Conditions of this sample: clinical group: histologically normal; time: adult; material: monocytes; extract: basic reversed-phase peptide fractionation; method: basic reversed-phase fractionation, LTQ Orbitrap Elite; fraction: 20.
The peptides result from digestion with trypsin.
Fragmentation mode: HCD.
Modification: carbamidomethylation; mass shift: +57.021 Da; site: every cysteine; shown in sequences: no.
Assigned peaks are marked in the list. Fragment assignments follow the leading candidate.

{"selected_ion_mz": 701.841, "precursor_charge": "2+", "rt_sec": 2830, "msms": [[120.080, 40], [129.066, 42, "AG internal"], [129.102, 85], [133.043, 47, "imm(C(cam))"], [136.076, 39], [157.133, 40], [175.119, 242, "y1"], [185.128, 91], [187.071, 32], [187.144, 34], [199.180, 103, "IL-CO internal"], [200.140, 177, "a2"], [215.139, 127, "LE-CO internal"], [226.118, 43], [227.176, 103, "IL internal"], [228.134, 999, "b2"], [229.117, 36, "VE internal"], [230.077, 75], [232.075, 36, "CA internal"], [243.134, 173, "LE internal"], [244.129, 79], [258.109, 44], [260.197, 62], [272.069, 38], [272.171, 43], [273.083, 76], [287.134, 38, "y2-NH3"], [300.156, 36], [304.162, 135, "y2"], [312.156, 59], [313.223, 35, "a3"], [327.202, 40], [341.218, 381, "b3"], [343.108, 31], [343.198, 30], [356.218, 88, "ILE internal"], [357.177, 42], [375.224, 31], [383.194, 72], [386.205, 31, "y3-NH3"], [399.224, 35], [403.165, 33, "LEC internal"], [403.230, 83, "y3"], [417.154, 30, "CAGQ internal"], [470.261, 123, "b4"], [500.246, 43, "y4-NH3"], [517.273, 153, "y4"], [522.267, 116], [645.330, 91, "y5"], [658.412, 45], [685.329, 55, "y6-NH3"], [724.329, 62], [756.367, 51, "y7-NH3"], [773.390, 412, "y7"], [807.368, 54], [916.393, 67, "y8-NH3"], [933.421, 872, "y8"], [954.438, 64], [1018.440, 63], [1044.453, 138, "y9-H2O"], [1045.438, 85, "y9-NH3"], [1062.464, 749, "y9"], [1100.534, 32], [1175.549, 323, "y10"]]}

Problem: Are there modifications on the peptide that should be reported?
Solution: Yes, specifically carbamylation on the N-terminus.

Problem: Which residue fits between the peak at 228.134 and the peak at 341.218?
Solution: For a gap of 113.084, the match is leucine or isoleucine (L/I), with residue mass 113.084.

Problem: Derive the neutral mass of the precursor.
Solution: M = (m/z − 1.00728) × 2 = 1401.667 Da.

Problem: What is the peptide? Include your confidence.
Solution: [+43.0058]-AILECAGQNVER
Chance of being right: 99%

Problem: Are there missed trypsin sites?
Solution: It has none.

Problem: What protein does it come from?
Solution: Protein mono-ADP-ribosyltransferase PARP14 (PARP14, Q460N5), residues 1261 to 1272.

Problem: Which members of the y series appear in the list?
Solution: y1, y2, y3, y4, y5, y7, y8, y9 and y10.